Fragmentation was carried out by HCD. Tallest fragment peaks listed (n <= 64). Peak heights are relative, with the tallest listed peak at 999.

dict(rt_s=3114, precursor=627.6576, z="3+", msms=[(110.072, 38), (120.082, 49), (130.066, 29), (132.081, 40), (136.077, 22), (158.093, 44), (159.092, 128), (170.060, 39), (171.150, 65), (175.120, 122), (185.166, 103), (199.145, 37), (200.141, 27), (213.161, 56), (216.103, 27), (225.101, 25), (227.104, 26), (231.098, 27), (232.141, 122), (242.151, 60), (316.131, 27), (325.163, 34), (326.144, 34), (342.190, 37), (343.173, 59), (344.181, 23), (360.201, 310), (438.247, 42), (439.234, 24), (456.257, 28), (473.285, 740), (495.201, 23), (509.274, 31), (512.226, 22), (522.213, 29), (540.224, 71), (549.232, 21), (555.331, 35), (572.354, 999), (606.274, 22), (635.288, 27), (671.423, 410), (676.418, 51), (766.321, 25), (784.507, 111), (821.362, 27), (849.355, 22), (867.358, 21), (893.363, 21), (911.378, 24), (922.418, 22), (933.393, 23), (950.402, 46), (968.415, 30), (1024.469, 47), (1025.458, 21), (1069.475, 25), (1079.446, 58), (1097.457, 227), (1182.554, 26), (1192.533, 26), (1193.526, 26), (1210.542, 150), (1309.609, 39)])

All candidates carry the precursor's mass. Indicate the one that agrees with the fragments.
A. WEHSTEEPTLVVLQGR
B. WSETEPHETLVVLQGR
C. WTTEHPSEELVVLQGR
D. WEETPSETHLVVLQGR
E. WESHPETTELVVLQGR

WESHPETTELVVLQGR, candidate E.

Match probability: 0.99
Annotation:
572.35: y5
473.29: y4
671.42: y6
360.20: y3
1097.46: b9
1210.54: b10
159.09: W immonium
175.12: y1
232.14: y2
784.51: y7
185.17: LV-CO internal
540.22: b4
171.15: VV-CO internal
242.15: LQ internal
343.17: y3-NH3
1079.45: b9-H2O
213.16: LV internal
950.40: b8-H2O
158.09: y1-NH3
1309.61: b11
110.07: H immonium
199.15: VV internal
342.19: y3-H2O
555.33: y5-NH3
968.42: b8
522.21: b4-H2O
456.26: y4-NH3
231.10: ET internal
316.13: b2
1182.55: a10
227.10: PE internal
1193.53: b10-H2O isotope
1192.53: b10-H2O
225.10: SH internal
766.32: b6
344.18: TEL internal
512.23: a4
849.36: b7-H2O
549.23: b9++